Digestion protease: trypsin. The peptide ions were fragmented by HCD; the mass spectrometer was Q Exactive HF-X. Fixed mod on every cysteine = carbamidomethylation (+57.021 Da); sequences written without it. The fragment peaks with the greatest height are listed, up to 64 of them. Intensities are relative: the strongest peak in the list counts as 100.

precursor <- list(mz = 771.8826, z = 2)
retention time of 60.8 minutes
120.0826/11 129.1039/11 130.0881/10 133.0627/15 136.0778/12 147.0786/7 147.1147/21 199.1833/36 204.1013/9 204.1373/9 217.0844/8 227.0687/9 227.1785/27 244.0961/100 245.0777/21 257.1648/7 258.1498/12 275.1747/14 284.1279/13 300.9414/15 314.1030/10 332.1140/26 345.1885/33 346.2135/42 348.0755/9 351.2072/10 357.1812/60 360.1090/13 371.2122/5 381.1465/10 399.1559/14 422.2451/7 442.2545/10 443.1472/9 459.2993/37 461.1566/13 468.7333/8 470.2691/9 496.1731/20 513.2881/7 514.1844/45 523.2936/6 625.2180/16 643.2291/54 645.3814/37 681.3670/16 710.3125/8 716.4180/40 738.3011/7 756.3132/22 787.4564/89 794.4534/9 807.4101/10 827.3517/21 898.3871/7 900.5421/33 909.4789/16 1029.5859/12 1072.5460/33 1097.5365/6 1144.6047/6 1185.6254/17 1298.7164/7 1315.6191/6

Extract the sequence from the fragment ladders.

For precursor m/z 771.8826 and charge 2+: neutral mass 1541.751 Da.

Starting from water plus a proton (19.018), the y series reads from the C-terminus:
y1 147.1147: +128.0969 = K
y2 275.1747: +128.0600 = Q
y3 346.2135: +71.0388 = A
y4 459.2993: +113.0858 = L/I
y5 645.3814: +186.0821 = W
y6 716.4180: +71.0366 = A
y7 787.4564: +71.0384 = A
y8 900.5421: +113.0857 = L/I
y9 1029.5859: +129.0438 = E
y10 1144.6047: +115.0188 = D
From the end of the y ladder to the whole peptide (MH+): 398.15 = unidentified residues

Start at 1.007 (a proton) and follow the b series from the N-terminus:
b 284.1279: +283.1206 = a mass that would fit P + W
b 399.1559: +115.0280 = D
b 514.1844: +115.0285 = D
b 643.2291: +129.0447 = E
b 756.3132: +113.0841 = L/I
b 827.3517: +71.0385 = A
b 898.3871: +71.0354 = A

Result: <gap 283.1206>DDELAAWLAQK, incomplete where a mass is shown. L is written for L/I.

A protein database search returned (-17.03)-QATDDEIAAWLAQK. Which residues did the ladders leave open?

Gap 283.1206 -> (-17.03)-QAT (283.117)
Calculated mass 1541.736 Da; observed 1541.751 Da.

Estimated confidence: very likely
Assignments:
129.1039 → y1-H2O
130.0881 → y1-NH3
147.1147 → y1
217.0844 → int TD
227.0687 → int DE-H2O
245.0777 → int DE
257.1648 → y2-H2O
258.1498 → y2-NH3
275.1747 → y2
284.1279 → b3
314.1030 → int TDD-H2O
332.1140 → int TDD
346.2135 → y3
360.1090 → int DDE
371.2122 → int AWL
381.1465 → b4-H2O
399.1559 → b4
459.2993 → y4
461.1566 → int TDDE
496.1731 → b5-H2O
514.1844 → b5
625.2180 → b6-H2O
643.2291 → b6
645.3814 → y5
716.4180 → y6
738.3011 → b7-H2O
756.3132 → b7
787.4564 → y7
827.3517 → b8
898.3871 → b9
900.5421 → y8
1029.5859 → y9
1144.6047 → y10
Apparently also in the isolation window: DQLLYDISATAFGK/2 at m/z 771.40, with y2 204.1373, b2 244.0961, y3 351.2072, b3 357.1812, y4 422.2451, b4 470.2691, y5 523.2936, y7 681.3670, y8 794.4534, y9 909.4789, y10 1072.5460, y11 1185.6254, y12 1298.7164